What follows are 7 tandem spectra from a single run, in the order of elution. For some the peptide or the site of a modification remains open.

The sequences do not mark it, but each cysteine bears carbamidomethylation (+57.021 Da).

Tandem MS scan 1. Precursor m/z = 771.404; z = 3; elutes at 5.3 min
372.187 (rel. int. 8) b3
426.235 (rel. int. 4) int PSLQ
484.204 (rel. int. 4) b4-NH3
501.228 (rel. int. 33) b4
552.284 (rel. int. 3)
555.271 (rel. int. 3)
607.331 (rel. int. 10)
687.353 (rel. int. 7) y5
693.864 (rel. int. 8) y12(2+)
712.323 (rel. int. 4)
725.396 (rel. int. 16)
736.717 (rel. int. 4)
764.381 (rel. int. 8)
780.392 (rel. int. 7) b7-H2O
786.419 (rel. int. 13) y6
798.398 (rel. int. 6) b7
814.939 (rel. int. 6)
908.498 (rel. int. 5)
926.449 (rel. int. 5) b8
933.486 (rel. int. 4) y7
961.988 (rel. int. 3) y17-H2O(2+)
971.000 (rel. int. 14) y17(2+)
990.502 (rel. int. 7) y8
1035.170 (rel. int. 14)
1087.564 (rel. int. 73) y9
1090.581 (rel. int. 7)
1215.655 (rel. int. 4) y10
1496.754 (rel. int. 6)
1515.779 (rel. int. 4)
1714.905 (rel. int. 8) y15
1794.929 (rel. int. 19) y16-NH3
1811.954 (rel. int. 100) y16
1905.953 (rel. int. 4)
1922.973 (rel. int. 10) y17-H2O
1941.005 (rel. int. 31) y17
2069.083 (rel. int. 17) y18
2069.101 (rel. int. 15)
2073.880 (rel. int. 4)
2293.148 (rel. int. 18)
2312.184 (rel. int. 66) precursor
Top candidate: NEKEPSLQGNKPGFVQQQQR, very strong
Mods: none

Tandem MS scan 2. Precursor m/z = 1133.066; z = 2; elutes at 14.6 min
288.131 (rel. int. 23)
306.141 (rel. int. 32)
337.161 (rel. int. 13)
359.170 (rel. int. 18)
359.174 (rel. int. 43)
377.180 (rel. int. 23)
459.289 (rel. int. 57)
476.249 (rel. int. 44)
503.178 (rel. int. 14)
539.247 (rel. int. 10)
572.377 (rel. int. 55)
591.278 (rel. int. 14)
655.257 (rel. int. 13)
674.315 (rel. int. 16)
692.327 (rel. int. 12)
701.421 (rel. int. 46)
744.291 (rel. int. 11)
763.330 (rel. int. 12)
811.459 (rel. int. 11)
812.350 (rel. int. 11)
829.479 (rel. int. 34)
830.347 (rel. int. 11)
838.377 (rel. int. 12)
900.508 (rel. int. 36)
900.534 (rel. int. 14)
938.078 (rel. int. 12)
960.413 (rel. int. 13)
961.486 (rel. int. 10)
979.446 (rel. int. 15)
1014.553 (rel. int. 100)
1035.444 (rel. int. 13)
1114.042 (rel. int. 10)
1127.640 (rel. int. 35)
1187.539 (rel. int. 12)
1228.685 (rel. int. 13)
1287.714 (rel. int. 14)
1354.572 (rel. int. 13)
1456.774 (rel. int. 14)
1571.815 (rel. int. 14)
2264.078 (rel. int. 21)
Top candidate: unassigned

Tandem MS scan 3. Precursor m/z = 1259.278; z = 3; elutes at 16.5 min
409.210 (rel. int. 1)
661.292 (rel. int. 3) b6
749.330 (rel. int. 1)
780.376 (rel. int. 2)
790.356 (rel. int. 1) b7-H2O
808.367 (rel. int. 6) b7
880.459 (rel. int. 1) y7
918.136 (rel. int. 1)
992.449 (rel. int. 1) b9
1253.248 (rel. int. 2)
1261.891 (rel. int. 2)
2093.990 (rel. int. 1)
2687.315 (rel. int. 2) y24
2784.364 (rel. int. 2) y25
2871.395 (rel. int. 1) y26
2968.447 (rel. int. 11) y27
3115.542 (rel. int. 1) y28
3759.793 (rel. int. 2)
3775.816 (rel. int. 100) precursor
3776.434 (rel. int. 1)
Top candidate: SKNAEMFPSPTPPLVSPTAVIEEENDDSVREFSR, weak

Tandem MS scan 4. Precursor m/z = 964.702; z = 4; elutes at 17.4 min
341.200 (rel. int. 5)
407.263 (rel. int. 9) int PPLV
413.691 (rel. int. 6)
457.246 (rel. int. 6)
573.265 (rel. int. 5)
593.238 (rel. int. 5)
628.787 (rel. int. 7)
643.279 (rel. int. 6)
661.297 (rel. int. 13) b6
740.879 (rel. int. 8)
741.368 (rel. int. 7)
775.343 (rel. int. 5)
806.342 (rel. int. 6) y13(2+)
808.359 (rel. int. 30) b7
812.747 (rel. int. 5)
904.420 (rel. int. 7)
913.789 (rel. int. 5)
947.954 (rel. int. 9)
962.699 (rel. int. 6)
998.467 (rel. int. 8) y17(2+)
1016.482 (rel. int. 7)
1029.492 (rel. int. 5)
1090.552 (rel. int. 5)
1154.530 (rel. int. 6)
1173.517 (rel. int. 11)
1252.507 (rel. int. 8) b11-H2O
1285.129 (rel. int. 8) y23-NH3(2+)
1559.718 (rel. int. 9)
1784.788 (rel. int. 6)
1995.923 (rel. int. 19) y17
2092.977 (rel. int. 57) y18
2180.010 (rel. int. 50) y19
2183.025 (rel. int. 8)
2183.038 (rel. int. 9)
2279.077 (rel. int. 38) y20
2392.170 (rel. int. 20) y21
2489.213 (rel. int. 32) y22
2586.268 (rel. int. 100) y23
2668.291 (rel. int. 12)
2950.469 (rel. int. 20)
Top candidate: SKNAEMFPS[Phospho]PTPPLVSPTAVIEEENDDSVREFSR, moderate / SKNAEMFPSPT[Phospho]PPLVSPTAVIEEENDDSVREFSR, very weak

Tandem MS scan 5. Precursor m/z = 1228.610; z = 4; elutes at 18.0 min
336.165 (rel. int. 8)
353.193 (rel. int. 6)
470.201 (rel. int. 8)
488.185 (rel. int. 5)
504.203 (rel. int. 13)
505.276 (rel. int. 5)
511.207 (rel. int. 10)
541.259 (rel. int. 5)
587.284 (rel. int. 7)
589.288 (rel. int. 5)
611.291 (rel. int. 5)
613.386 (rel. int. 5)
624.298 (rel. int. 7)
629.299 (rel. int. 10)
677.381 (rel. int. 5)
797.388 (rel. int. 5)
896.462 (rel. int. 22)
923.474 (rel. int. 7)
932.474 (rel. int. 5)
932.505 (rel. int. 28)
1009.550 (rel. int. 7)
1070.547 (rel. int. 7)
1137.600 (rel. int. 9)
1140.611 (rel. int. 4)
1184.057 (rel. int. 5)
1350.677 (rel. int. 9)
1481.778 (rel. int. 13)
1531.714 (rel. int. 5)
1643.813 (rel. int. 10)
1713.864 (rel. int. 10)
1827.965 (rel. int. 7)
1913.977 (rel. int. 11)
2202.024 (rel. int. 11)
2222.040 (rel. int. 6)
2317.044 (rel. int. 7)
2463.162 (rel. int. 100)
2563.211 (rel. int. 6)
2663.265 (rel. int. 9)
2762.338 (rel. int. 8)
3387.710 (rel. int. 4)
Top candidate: no peptide assigned

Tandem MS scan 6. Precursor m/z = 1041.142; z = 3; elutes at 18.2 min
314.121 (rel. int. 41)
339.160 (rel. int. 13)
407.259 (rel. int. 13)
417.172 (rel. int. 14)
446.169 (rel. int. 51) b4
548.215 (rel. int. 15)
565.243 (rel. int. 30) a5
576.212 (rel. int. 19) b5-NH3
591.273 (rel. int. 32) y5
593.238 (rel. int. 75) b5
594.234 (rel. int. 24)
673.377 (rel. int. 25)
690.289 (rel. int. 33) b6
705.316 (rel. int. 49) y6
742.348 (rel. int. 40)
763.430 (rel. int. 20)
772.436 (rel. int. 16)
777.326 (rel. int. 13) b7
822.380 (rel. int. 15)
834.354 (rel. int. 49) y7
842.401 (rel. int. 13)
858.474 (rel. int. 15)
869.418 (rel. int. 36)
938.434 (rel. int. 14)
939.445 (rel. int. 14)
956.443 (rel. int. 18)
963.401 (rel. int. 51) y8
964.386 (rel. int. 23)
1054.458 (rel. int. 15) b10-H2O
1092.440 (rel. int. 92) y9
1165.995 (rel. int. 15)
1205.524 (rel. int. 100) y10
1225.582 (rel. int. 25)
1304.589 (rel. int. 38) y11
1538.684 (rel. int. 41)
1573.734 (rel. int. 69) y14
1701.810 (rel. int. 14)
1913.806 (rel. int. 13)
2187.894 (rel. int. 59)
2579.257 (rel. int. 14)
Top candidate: NAEMFPSPTPPLVS[Phospho]PTAVIEEENDDSVR, moderate / NAEMFPSPT[Phospho]PPLVSPTAVIEEENDDSVR, very weak

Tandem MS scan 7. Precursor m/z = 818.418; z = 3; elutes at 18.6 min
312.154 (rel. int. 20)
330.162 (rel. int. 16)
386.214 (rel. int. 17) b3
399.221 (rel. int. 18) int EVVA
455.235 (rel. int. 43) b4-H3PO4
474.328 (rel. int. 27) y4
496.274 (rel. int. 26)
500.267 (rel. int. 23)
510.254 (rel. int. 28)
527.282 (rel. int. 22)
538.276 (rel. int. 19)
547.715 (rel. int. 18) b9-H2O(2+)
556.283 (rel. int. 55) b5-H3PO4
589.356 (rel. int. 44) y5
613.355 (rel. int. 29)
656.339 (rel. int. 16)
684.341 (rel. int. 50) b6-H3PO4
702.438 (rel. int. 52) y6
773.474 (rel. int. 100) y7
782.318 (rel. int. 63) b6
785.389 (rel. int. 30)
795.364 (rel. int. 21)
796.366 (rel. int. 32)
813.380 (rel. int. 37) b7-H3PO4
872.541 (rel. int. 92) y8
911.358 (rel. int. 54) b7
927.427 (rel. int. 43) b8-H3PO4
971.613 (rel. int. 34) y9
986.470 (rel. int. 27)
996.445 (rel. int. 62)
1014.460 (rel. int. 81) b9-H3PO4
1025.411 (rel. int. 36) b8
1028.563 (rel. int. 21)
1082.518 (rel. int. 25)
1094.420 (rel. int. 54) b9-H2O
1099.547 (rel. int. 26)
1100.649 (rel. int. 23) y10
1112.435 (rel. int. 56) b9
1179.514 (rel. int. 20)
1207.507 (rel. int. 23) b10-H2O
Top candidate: RTQS[Phospho]TQENSLQEVVAIDTLLK, strong / RT[Phospho]QSTQENSLQEVVAIDTLLK, very weak / RTQST[Phospho]QENSLQEVVAIDTLLK, very weak
Mods: phosphorylation on S4

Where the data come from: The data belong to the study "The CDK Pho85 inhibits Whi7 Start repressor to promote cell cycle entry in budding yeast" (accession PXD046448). Derived from Saccharomyces cerevisiae. The sample: genotype: wild type; method: TiO2 phospho enrichment, timsTOF Flex ddaPASEF. Proteolytic enzyme: trypsin.